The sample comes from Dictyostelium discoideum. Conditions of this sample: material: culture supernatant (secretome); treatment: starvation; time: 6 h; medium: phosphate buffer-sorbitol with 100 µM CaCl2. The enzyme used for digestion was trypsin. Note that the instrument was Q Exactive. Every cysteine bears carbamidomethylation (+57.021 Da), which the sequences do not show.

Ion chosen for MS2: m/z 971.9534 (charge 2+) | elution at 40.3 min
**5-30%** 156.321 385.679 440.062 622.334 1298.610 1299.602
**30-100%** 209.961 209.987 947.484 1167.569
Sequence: TGEQTQMGYPLDNAVYR [probable, 90%]
Mods: none
Calculated monoisotopic mass: 1941.8891 Da
Share of listed intensity explained: 41%
Backbone bonds with an ion: 4 of 16
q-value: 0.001
Species: Dictyostelium discoideum
Observed mass: 1941.892 Da
Peaks accounted for: 622.334 -> y5+, 947.484 -> y8+, 1167.569 -> y10+, 1298.610 -> y11+, 1299.602 -> y11+ isotope